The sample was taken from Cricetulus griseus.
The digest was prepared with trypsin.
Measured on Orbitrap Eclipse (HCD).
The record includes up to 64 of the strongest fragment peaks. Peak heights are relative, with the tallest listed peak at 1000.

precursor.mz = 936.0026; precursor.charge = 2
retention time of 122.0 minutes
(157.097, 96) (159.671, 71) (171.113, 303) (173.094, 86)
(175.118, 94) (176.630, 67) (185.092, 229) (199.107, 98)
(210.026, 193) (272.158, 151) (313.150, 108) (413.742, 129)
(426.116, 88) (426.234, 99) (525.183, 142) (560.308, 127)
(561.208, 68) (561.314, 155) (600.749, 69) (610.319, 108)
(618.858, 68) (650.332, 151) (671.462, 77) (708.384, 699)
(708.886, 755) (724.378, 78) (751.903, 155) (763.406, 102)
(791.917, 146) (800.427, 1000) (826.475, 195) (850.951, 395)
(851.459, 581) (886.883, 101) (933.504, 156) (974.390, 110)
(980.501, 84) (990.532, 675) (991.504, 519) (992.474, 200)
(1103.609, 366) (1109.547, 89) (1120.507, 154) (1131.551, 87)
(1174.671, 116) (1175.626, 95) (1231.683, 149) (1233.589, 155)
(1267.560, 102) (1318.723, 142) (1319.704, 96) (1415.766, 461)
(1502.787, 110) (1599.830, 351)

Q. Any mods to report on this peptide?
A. None.

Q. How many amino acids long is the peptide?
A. 19 amino acid residues.

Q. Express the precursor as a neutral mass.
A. Mass (neutral) 1869.991 Da, computed as (m/z − 1.00728) × 2.

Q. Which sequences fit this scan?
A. AVTPSPSGAIGGLLEQFAR, secure, 99%

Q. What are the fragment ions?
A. 175.118 -> y1+; 650.332 -> y5+; 763.406 -> y6+; 933.504 -> y8+; 990.532 -> y9+; 1103.609 -> y10+; 1174.671 -> y11+; 1231.683 -> y12+; 1318.723 -> y13+; 1415.766 -> y14+; 708.384 -> y14++; 1502.787 -> y15+; 751.903 -> y15++; 1599.830 -> y16+; 800.427 -> y16++; 850.951 -> y17++; 171.113 -> b2+; 272.158 -> b3+; 791.917 -> y16-NH3++; 157.097 -> internal-PS-CO; 185.092 -> internal-PS; 199.107 -> internal-TP; 313.150 -> internal-PSGA; 426.234 -> internal-PSGAI; 708.886 -> y14++ iso1; 851.459 -> y17++ iso1